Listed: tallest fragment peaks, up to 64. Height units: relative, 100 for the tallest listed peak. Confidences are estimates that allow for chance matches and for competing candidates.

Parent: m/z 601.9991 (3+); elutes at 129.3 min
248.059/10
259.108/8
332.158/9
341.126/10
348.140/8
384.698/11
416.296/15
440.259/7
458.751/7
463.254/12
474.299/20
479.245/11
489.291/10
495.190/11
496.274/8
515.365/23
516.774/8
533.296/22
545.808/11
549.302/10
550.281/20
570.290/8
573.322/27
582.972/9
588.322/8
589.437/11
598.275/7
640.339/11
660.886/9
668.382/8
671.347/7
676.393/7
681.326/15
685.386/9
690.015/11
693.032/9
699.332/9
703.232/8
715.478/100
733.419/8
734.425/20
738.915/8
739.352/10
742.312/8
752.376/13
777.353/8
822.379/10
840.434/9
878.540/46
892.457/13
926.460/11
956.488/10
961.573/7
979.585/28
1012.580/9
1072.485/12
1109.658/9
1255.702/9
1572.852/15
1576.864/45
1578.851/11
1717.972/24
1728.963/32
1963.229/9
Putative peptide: NLE(-18.01)PLFETYLSVLRK - 0.80
Fragment assignments:
m/z 416.296: y3
m/z 463.254: int YLSV
m/z 515.365: y4
m/z 545.808: y9-H2O 2+
m/z 549.302: b5
m/z 715.478: y6
m/z 733.419: y12 2+
m/z 878.540: y7
m/z 926.460: b8
m/z 961.573: y8-H2O
m/z 979.585: y8
m/z 1072.485: b9-NH3
m/z 1255.702: y10
m/z 1576.864: y13

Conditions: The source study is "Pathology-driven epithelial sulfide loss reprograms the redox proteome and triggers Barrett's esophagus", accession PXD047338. Sample organism: Homo sapiens. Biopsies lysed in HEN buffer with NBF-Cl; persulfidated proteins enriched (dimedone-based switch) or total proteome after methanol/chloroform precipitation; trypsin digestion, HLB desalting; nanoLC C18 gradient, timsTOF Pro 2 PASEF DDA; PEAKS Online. The proteins underwent trypsin digestion. Instrument of acquisition: timsTOF Pro 2.